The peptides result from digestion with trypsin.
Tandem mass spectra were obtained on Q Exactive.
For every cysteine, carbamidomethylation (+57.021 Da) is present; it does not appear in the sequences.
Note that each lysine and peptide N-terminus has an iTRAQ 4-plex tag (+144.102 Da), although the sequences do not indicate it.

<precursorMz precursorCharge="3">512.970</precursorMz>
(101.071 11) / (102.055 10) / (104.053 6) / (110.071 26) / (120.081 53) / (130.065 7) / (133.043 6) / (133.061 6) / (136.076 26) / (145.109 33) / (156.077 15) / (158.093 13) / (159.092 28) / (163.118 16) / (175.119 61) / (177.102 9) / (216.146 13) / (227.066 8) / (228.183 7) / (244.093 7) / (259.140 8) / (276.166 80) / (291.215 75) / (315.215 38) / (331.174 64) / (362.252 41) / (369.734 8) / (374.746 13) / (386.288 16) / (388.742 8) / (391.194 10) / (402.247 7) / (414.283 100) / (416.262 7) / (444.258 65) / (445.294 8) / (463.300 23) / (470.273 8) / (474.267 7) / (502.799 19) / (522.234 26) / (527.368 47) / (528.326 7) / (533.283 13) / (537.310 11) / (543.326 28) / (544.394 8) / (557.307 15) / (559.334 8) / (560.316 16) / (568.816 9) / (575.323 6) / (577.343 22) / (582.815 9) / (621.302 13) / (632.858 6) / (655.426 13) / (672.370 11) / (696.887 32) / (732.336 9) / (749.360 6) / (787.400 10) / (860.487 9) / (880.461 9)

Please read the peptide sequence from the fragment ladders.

A neutral mass of 1535.888 Da follows from the precursor at m/z 512.970 with charge 3+.

The y-ion series, read from the C-terminus, with a start of 19.018 (water plus a proton):
y1 291.215: +272.197 = K(+144.10)
y2 362.252: +71.037 = A
y3 463.300: +101.048 = T
y4 577.343: +114.043 = N
From the end of the y ladder to the whole peptide (MH+): 959.55 = a gap of unknown composition

In the b series, reading runs from the N-terminus and begins at a proton (1.007):
b1 216.146: +215.139 = A with the terminal +144.10
b2 315.215: +99.069 = V
b3 414.283: +99.068 = V
b4 527.368: +113.085 = L/I
b5 655.426: +128.058 = Q

From b 655.426, y 577.343 and the neutral mass: 305.13 = a gap of unknown composition

Reading, N- to C-terminus: AVVLQ<305.13>NTAK (unresolved stretches are given as masses). Mass does not tell L from I, so L stands for either.

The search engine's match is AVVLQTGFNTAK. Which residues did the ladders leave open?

TGF weighs 305.138, for the gap of 305.13.
The peptide's calculated mass is 1535.892 Da.

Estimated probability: 0.99
What each peak is:
101.071  immonium Q
120.081  immonium F
145.109  cleaved tag
216.146  b1
291.215  y1
315.215  b2
362.252  y2
386.288  a3
414.283  b3
445.294  y3-H2O
463.300  y3
527.368  b4
559.334  y4-H2O
560.316  y4-NH3
577.343  y4
655.426  b5